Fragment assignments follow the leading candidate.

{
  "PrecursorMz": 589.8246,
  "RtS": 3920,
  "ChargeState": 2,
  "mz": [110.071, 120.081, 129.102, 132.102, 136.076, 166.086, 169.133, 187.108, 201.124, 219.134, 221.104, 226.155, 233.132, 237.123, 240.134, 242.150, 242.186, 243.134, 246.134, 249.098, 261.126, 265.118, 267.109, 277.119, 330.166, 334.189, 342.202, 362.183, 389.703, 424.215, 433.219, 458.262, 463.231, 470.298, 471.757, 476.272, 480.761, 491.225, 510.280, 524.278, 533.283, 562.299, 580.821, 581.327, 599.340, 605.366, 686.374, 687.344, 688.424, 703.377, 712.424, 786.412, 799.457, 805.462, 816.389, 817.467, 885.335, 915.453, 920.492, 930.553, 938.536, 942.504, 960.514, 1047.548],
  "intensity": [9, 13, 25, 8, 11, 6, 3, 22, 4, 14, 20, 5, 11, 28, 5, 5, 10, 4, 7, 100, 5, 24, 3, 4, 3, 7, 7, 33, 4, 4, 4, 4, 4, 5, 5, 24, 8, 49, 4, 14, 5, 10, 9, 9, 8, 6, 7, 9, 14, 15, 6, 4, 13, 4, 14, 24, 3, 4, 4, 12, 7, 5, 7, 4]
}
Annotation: 132.10: y1, 219.13: y2, 476.27: y4, 688.42: y6, 817.47: y7, 930.55: y8, 249.10: b2, 362.18: b3, 491.23: b4, 703.38: b6, 960.51: b8, 480.76: b8(2+), 1047.55: b9, 524.28: b9(2+), 201.12: y2-H2O, 330.17: y3-H2O, 458.26: y4-H2O, 799.46: y7-H2O, 942.50: b8-H2O, 471.76: b8-H2O(2+), 221.10: a2, 334.19: a3, 463.23: a4, 580.82: precursor-H2O(2+), 242.19: internal LK, 243.13: internal IE, 342.20: internal IEV, 470.30: internal EVLK, 110.07: imm(H), 581.33: precursor-H2O(2+) M+1
Potential peptides: {"[-17.0265]-QHIEVLKESL": "99%"}
Modifications: cyclisation to pyroglutamate on the N-terminus | Precursor error: +0.3 ppm | Explained intensity: 61% | Backbone bonds with an ion: 6 of 9 | Neutral mass: 1177.635 Da | Residues whose order the peaks leave open: Q1-H2, V5-L6, K7-E8

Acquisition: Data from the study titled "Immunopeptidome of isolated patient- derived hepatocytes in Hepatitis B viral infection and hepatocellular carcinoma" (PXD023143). Derived from Homo sapiens. Sample details: extract: HLA-I bound peptides (immunoprecipitation). These peptides were analyzed without prior protease digestion. Instrument: Orbitrap Fusion Lumos; fragmentation: HCD.